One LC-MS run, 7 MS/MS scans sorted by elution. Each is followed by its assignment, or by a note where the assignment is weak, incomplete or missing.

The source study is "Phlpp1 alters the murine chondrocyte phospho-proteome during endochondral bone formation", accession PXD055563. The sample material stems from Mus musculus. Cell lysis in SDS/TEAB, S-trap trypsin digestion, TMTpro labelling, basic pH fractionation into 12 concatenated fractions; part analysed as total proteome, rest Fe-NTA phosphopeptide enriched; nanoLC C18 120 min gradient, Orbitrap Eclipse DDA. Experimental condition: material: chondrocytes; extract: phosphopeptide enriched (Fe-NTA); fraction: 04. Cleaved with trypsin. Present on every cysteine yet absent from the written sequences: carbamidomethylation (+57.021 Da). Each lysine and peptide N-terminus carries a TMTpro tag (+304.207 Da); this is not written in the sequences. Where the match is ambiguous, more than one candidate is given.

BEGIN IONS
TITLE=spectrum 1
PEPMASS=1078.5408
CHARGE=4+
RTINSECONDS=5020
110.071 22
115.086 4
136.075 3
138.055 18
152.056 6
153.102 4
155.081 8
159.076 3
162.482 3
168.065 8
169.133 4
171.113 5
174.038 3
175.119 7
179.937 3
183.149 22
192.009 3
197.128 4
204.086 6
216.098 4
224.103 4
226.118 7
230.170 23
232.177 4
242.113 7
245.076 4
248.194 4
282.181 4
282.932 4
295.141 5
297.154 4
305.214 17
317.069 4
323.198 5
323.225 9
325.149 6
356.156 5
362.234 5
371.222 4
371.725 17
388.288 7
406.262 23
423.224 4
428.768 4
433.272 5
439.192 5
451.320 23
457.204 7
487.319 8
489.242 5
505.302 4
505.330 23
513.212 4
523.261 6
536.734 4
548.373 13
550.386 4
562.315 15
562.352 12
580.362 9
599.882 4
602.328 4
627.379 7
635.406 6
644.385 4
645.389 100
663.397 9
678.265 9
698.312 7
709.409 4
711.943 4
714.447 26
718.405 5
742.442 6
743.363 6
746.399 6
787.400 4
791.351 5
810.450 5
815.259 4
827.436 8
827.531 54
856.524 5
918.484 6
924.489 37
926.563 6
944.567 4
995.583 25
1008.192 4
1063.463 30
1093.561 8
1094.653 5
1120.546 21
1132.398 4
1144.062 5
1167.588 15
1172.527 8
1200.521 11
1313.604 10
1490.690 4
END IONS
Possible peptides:
  TVGT[Phospho]PIASVPGSTNTGTVPGSEKDSDPMETEEK, 90%
Precursor mass error: +0.2 ppm
Protein match: 26S proteasome non-ATPase regulatory subunit 1 (Psmd1, Q3TXS7)
Protein positions: 270-302
Observed mass: 4310.134 Da
Fragment matches: 451.32 is y1+, 580.36 is y2+, 709.41 is y3+, 810.45 is y4+, 1167.59 is y7+, 1144.06 is y15++, 406.26 is b1+, 505.33 is b2+, 562.35 is b3+, 743.36 is b4+, 487.32 is b2-H2O+, 645.39 is b4-H3PO4+, 742.44 is b5-H3PO4+, 926.56 is b7-H3PO4+, 1093.56 is b8-H2O+, 224.10 is internal PGS-H2O, 242.11 is internal PGS, 282.18 is internal PIA, 457.20 is internal PGSTN, 918.48 is internal PGSEKD, 305.21 is tag ion

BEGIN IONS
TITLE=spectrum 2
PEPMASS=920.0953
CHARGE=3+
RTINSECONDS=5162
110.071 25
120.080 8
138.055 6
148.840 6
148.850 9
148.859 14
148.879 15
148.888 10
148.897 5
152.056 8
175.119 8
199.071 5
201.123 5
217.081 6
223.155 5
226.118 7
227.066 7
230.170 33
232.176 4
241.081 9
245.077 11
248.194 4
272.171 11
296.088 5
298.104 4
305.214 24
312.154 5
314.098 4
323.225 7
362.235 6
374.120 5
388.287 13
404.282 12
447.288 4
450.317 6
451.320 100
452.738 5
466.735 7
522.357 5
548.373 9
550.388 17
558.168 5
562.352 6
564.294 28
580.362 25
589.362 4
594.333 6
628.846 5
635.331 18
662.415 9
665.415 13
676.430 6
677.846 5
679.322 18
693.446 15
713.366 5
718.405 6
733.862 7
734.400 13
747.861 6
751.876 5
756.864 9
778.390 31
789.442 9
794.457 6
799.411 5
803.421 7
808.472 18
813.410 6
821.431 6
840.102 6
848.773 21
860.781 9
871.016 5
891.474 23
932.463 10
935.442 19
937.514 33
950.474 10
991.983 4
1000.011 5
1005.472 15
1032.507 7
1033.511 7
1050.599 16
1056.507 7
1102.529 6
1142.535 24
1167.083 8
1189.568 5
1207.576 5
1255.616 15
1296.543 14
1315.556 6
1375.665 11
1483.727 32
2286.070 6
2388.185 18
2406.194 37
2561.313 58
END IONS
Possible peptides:
  GSDAVSETSS[Phospho]VS[Phospho]HIEDLEK, 35%
  GSDAVSETS[Phospho]SVS[Phospho]HIEDLEK, 30%
  GSDAVSET[Phospho]SSVS[Phospho]HIEDLEK, 25%
The fragments leave the site open.
Protein match: Pyridoxal-dependent decarboxylase domain-containing protein 1 (Pdxdc1, Q99K01)
Protein positions: 713-731
Observed mass: 2757.264 Da
Fragment matches (first sequence): 451.32 is y1+, 580.36 is y2+, 693.45 is y3+, 808.47 is y4+, 937.51 is y5+, 1050.60 is y6+, 594.33 is y7++, 362.24 is b1+, 564.29 is b3+, 635.33 is b4+, 734.40 is b5+, 821.43 is b6+, 950.47 is b7+, 562.35 is y2-H2O+, 628.85 is y8-H3PO4++, 803.42 is b6-H2O+, 932.46 is b7-H2O+, 1033.51 is b8-H2O+, 1207.58 is b10-H3PO4+, 110.07 is imm H, 305.21 is tag ion

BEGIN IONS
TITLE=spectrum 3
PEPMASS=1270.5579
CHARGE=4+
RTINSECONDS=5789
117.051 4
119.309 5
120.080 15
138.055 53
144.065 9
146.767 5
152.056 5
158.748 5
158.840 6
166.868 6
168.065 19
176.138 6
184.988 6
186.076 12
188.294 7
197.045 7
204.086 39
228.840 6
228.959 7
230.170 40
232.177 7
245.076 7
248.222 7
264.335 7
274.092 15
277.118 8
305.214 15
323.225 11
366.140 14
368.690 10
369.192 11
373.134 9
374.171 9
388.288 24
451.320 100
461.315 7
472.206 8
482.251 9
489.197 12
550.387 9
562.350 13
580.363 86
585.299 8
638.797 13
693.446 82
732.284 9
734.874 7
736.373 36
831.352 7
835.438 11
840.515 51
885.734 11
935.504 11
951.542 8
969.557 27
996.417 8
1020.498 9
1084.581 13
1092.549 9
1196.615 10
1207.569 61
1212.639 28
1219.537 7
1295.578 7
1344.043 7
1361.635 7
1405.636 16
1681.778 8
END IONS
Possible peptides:
  RCDVQEDS[Phospho]EGSETDDNKDST[Phospho]PFEDNEVQDEFLEK, 35%
  RCDVQEDS[Phospho]EGS[Phospho]ETDDNKDSTPFEDNEVQDEFLEK, 20%
  RCDVQEDS[Phospho]EGSETDDNKDS[Phospho]TPFEDNEVQDEFLEK, 15%
  RCDVQEDS[Phospho]EGSET[Phospho]DDNKDSTPFEDNEVQDEFLEK, 10%
  other, 20%
The fragments leave the site open.
Protein match: Tyrosine-protein kinase BAZ1B (Baz1b, Q9Z277)
Protein positions: 699-732
Observed mass: 5078.202 Da
Fragment matches (first sequence): 451.32 is y1+, 580.36 is y2+, 693.45 is y3+, 840.52 is y4+, 969.56 is y5+, 1084.58 is y6+, 1212.64 is y7+, 461.32 is b1+, 736.37 is b3+, 368.69 is b3++, 835.44 is b4+, 482.25 is b5++, 1092.55 is b6+, 1207.57 is b7+, 562.35 is y2-H2O+, 951.54 is y5-H2O+, 638.80 is b8-H3PO4++, 1405.64 is b9-H3PO4+, 245.08 is internal ED, 277.12 is internal FE, 373.13 is internal QED, 374.17 is internal PFE, 472.21 is internal DVQE, 489.20 is internal PFED, 732.28 is internal PFEDNE, 120.08 is imm F, 305.21 is tag ion

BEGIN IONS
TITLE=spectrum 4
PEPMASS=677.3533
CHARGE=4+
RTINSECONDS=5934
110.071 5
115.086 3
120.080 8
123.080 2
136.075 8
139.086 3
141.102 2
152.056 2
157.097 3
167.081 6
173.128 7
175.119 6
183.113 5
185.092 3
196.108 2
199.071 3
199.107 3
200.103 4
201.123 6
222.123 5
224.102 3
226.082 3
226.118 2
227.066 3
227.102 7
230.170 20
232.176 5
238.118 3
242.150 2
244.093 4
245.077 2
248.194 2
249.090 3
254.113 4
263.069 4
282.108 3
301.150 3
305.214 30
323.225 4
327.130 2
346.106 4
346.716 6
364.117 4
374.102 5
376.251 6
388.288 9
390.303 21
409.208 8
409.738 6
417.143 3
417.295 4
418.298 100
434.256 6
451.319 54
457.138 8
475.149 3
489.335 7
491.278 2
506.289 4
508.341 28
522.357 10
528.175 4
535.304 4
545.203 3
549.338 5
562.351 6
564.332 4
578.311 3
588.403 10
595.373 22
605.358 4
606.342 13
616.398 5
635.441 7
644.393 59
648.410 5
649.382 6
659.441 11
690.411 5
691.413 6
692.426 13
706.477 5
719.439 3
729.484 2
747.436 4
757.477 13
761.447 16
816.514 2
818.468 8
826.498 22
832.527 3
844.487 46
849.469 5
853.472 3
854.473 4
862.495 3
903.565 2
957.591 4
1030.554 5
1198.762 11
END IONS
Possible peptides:
  IPEISIQDM[Oxidation]TAQVTS[Phospho]PSGK, 95%
Precursor mass error: -0.1 ppm
Protein match: Filamin-A (Flna, Q8BTM8)
Protein positions: 2166-2184
Observed mass: 2705.384 Da
Fragment matches: 451.32 is y1+, 508.34 is y2+, 595.37 is y3+, 692.43 is y4+, 346.72 is y4++, 418.30 is b1+, 644.39 is b3+, 757.48 is b4+, 957.59 is b6+, 761.45 is y5-H3PO4+, 862.50 is y6-H3PO4+, 826.50 is b5-H2O+, 390.30 is a1+, 616.40 is a3+, 729.48 is a4+, 157.10 is internal PS-CO, 167.08 is internal PS-H2O, 173.13 is internal IS-CO, 183.11 is internal IS-H2O, 185.09 is internal PS, 199.11 is internal PE-CO, 200.10 is internal AQ, 201.12 is internal IS, 227.10 is internal PE, 242.15 is internal IQ, 244.09 is internal QD, 249.09 is internal M[Oxidation]T, 263.07 is internal DM[Oxidation], 301.15 is internal TAQ, 346.11 is internal DM[Oxidation]T-H2O, 364.12 is internal DM[Oxidation]T, 305.21 is tag ion

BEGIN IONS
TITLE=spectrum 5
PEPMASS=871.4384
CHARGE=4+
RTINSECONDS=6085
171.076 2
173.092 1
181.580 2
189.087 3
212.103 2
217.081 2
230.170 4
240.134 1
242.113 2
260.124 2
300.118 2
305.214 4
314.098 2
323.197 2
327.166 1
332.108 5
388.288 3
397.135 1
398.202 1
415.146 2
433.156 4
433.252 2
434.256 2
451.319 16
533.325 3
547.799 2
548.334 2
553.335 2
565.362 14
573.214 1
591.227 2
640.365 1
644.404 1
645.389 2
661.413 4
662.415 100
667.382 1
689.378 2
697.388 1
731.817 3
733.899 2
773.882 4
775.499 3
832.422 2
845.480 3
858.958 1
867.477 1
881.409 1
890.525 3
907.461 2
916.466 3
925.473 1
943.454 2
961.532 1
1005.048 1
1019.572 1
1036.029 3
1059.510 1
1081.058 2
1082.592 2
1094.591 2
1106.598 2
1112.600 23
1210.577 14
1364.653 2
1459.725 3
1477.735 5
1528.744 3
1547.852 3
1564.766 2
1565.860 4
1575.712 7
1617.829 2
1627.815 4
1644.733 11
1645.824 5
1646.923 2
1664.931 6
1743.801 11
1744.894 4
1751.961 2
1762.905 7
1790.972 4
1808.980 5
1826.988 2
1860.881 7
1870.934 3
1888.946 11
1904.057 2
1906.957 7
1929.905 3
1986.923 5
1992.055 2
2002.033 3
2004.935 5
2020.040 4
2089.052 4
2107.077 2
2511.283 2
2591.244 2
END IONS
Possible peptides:
  EVS[Phospho]SRPST[Phospho]PGLSVVSGISATSEDIPNK, 30%
  EVSS[Phospho]RPST[Phospho]PGLSVVSGISATSEDIPNK, 25%
  EVS[Phospho]SRPS[Phospho]TPGLSVVSGISATSEDIPNK, 20%
  EVSS[Phospho]RPS[Phospho]TPGLSVVSGISATSEDIPNK, 15%
The fragments leave the site open.
Protein match: GTPase-activating protein and VPS9 domain-containing protein 1 (Gapvd1, Q6PAR5)
Protein positions: 755-781
Observed mass: 3481.724 Da
Fragment matches (first sequence): 451.32 is y1+, 565.36 is y2+, 662.42 is y3+, 775.50 is y4+, 890.53 is y5+, 1019.57 is y6+, 1106.60 is y7+, 434.26 is b1+, 533.33 is b2+, 943.45 is b5+, 731.82 is b10++, 1575.71 is b11+, 881.41 is b13++, 1860.88 is b14+, 2004.94 is b16+, 1059.51 is b17++, 548.33 is y2-NH3+, 644.40 is y3-H2O+, 645.39 is y3-NH3+, 323.20 is y3-NH3++, 689.38 is b4-H3PO4+, 845.48 is b5-H3PO4+, 1210.58 is b8-H3PO4+, 1364.65 is b10-H3PO4+, 1477.74 is b11-H3PO4+, 1564.77 is b12-H3PO4+, 1644.73 is b12-H2O+, 1743.80 is b13-H2O+, 832.42 is b13-H3PO4++, 1762.91 is b14-H3PO4+, 1929.91 is b15-H2O+, 925.47 is b15-H3PO4++, 1906.96 is b16-H3PO4+, 1986.92 is b16-H2O+, 2020.04 is b17-H3PO4+, 2107.08 is b18-H3PO4+, 171.08 is internal TS-H2O, 173.09 is internal AT, 189.09 is internal TS, 212.10 is internal PN, 217.08 is internal SE, 242.11 is internal SAT-H2O, 260.12 is internal SAT, 314.10 is internal SED-H2O, 332.11 is internal SED, 433.16 is internal TSED, 553.34 is internal PGLSVV, 305.21 is tag ion

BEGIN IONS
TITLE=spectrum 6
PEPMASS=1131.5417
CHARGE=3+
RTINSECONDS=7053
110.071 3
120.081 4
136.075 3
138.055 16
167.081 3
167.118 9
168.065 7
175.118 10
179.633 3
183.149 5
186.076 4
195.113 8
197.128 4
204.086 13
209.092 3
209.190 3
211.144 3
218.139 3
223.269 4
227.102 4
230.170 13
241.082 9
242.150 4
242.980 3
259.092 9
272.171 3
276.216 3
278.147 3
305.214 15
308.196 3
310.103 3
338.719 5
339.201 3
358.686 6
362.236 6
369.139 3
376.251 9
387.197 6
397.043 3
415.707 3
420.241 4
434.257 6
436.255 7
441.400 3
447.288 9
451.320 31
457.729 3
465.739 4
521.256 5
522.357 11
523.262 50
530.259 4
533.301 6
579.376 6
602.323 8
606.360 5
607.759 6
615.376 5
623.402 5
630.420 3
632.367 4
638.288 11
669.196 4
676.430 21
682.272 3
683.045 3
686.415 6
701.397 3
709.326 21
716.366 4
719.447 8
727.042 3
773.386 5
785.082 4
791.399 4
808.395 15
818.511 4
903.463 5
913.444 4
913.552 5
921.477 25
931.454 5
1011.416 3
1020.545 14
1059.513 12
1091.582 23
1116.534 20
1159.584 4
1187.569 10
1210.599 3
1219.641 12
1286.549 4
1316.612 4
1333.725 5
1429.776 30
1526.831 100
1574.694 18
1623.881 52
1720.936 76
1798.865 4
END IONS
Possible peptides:
  GGGGS[Phospho]GGGGTQGAEEEPPPPLQAVLVADSFNR, 99%
Precursor mass error: +0.8 ppm
Protein match: Translation initiation factor eIF2B subunit epsilon (Eif2b5, Q8CHW4)
Protein positions: 19-50
Observed mass: 3391.603 Da
Fragment matches: 175.12 is y1+, 523.26 is y4+, 638.29 is y5+, 709.33 is y6+, 808.40 is y7+, 921.48 is y8+, 1020.55 is y9+, 1091.58 is y10+, 1219.64 is y11+, 1429.78 is y13+, 1526.83 is y14+, 1623.88 is y15+, 1720.94 is y16+, 362.24 is b1+, 533.30 is b4+, 903.46 is y8-H2O+, 602.32 is b5-H3PO4+, 716.37 is b7-H3PO4+, 773.39 is b8-H3PO4+, 931.45 is b10-H3PO4+, 1011.42 is b10-H2O+, 1059.51 is b11-H3PO4+, 1116.53 is b12-H3PO4+, 1187.57 is b13-H3PO4+, 1316.61 is b14-H3PO4+, 1574.69 is b16-H3PO4+, 167.12 is internal PP-CO, 183.15 is internal PL-CO, 195.11 is internal PP, 209.09 is internal EP-H2O, 211.14 is internal PL, 227.10 is internal EP, 241.08 is internal EE-H2O, 242.15 is internal LQ, 259.09 is internal EE, 308.20 is internal PPL, 339.20 is internal PLQ, 436.26 is internal PPLQ, 606.36 is internal PPLQAV, 120.08 is imm F, 305.21 is tag ion

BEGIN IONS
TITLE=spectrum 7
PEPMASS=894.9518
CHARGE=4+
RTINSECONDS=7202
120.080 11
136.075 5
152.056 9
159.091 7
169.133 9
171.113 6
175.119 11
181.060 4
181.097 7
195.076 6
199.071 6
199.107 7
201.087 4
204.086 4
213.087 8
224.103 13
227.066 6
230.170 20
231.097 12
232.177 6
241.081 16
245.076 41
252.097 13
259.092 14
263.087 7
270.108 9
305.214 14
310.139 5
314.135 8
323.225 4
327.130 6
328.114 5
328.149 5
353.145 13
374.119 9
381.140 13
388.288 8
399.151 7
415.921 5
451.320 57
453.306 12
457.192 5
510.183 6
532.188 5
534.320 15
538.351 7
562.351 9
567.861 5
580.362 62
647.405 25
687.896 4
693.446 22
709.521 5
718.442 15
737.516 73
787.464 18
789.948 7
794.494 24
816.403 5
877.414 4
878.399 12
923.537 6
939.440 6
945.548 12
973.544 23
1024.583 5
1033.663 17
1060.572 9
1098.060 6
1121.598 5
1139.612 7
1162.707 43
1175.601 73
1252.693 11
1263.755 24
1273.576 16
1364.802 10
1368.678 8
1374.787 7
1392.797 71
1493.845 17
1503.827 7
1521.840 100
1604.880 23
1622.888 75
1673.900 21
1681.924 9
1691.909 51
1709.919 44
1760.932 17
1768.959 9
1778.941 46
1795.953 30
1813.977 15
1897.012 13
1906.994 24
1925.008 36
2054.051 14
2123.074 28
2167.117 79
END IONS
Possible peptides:
  TQLAS[Phospho]WSDPTEETGPVAGILDTETLEK, 90%
  TQLASWS[Phospho]DPTEETGPVAGILDTETLEK, 10%
The fragments leave the site open.
Precursor mass error: -0.0 ppm
Protein match: Plectin (Plec, Q9QXS1)
Protein positions: 4409-4435
Observed mass: 3575.778 Da
Fragment matches (first sequence): 451.32 is y1+, 580.36 is y2+, 693.45 is y3+, 794.49 is y4+, 923.54 is y5+, 1024.58 is y6+, 1139.61 is y7+, 1252.69 is y8+, 1493.85 is y11+, 534.32 is b2+, 647.41 is b3+, 718.44 is b4+, 1273.58 is b8+, 562.35 is y2-H2O+, 1121.60 is y7-H2O+, 787.46 is b5-H3PO4+, 973.54 is b6-H3PO4+, 1060.57 is b7-H3PO4+, 1175.60 is b8-H3PO4+, 310.14 is internal PTE-H2O, 314.14 is internal DPT, 328.15 is internal PTE, 457.19 is internal PTEE, 159.09 is imm W, 305.21 is tag ion